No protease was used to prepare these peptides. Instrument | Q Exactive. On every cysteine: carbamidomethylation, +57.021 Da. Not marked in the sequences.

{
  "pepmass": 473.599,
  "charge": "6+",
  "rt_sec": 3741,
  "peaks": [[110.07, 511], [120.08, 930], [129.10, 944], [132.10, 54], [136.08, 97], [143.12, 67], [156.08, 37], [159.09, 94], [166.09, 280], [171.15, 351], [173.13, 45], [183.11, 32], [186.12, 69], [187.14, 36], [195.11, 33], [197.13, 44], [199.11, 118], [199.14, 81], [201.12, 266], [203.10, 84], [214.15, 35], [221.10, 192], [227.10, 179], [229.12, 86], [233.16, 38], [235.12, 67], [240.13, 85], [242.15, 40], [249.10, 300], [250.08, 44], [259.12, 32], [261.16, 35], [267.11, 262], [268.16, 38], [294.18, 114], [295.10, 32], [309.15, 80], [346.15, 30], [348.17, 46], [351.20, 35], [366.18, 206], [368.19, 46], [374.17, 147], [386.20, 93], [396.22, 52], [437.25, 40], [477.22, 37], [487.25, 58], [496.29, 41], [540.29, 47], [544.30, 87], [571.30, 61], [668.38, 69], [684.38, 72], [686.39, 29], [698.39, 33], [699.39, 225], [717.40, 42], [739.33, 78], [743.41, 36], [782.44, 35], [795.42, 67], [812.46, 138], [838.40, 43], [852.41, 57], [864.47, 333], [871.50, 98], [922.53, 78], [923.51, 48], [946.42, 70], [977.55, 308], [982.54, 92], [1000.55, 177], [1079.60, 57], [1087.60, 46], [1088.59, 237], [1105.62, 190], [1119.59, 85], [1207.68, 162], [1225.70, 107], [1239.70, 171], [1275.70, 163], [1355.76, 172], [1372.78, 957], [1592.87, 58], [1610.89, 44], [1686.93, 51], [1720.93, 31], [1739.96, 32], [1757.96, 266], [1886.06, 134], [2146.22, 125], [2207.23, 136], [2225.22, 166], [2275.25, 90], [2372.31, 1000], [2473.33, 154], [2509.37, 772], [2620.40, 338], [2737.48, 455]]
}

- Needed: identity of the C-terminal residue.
  F, that is, phenylalanine.

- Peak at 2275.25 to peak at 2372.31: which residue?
  Measured gap 97.06 versus residue mass 97.05: a match to proline (P).

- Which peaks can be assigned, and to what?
  y1: 166.09
y2: 294.18
y6: 864.47
y7: 977.55
y8: 1105.62
y10: 1275.70
y11: 1372.78
y14: 1686.93
y15: 1757.96
y16: 1886.06
y18: 2146.22
y19: 2275.25
y20: 2372.31
y21: 2509.37
y23: 2737.48
b2: 199.14
b7: 838.40
b9: 1079.60
b9++: 540.29
b12++: 668.38
b21++: 1207.68
y8-H2O: 1087.60
y8-NH3: 1088.59
y8-H2O++: 544.30
y11-NH3: 1355.76
y15-H2O: 1739.96
y22-H2O: 2620.40
a2: 171.15
int(GK): 186.12
int(PE-CO): 199.11
int(VE-CO): 201.12
int(LQ-CO): 214.15
int(PE): 227.10
int(VE): 229.12
int(FL-CO): 233.16
int(HP): 235.12
int(LQ): 242.15
int(EH-H2O): 249.10
int(FL): 261.16
int(EH): 267.11
int(PGL): 268.16
int(VEH-H2O): 348.17
int(VEH): 366.18
int(PEF): 374.17
int(AGKE): 386.20
int(PGLQ): 396.22
int(PEFL): 487.25
int(WRVE): 571.30
int(PEFLKA): 686.39
Imm-H: 110.07
Imm-F: 120.08
Imm-W: 159.09

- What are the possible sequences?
  VVEHPEFLKAGKEPGLQIWRVEKF
Posterior probability: 99%
Alternative assignments: nothing close